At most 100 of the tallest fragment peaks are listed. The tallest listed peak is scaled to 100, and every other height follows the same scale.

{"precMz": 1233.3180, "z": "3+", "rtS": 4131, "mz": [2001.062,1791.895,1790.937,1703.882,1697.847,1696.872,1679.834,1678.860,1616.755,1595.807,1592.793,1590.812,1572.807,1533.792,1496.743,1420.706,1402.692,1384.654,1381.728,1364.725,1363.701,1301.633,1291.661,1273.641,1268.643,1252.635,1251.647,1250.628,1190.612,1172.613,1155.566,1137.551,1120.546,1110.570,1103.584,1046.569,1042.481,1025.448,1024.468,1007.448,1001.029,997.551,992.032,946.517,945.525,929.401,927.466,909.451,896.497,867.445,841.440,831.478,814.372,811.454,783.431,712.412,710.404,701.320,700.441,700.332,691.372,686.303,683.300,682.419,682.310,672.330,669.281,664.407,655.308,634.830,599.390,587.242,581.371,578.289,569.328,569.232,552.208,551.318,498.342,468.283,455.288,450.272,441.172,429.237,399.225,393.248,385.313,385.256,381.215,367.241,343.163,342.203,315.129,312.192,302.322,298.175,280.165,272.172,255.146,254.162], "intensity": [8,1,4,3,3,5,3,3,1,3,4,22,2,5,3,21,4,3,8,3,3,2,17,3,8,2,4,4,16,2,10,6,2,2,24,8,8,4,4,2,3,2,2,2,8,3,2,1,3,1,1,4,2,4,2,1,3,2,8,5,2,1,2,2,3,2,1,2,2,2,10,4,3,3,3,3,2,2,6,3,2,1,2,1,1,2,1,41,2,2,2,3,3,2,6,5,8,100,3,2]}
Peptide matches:
#1 DQAGSGAINDILLLDVTPLSLGIETSGTNMTTLIPR via the M+1 peak (near certain, 99%)
Intensity explained: 85%
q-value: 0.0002
Protein: Cytosolic HSP70 (QR46_4664, A0A132NNL3)
Position in protein: 410-445
Protein's organism: Giardia duodenalis
Precursor neutral mass: 3696.932 Da (M+1 peak)
Peak labels:
* 254.162 = y2-18
* 255.146 = y2-17
* 272.172 = y2
* 280.165 = internal VTP-18
* 298.175 = internal VTP
* 312.192 = internal TPL
* 315.129 = b3
* 342.203 = y6-17(2+)
* 343.163 = internal IND
* 385.256 = y3
* 399.225 = internal TPLS
* 429.237 = internal LDVT
* 441.172 = b5-18
* 455.288 = internal DILL
* 468.283 = internal PLSLG
* 498.342 = y4
* 569.232 = b7-18
* 581.371 = y5-18
* 587.242 = b7
* 599.390 = y5
* 672.330 = a8
* 682.310 = b8-18
* 682.419 = y6-18
* 683.300 = b8-17
* 700.332 = b8
* 700.441 = y6
* 814.372 = b9
* 831.478 = y7
* 929.401 = b10
* 945.525 = y8
* 992.032 = y19-18(2+)
* 1001.029 = y19(2+)
* 1024.468 = b11-18
* 1025.448 = b11-17
* 1042.481 = b11
* 1046.569 = y9
* 1103.584 = y10
* 1137.551 = b12-18
* 1155.566 = b12
* 1172.613 = y11-18
* 1190.612 = y11
* 1250.628 = b13-18
* 1268.643 = b13
* 1273.641 = y12-18
* 1291.661 = y12
* 1363.701 = b14-18
* 1364.725 = b14-17
* 1381.728 = b14
* 1402.692 = y13-18
* 1420.706 = y13
* 1496.743 = b15
* 1533.792 = y14
* 1572.807 = y15-18
* 1590.812 = y15
* 1595.807 = b16
* 1678.860 = b17-18
* 1679.834 = b17-17
* 1696.872 = b17
* 1703.882 = y16
* 1790.937 = y17
* 2001.062 = y19

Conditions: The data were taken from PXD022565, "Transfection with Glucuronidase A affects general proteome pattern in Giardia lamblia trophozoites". Organism(s): Giardia duodenalis assemblage B. Experimental condition: strain: WBC6; material: trophozoites; genotype: wild type (untransfected); medium: modified TYI-S-33. Proteolytic enzyme: trypsin. MS2 spectra: HCD, acquired on Q Exactive HF.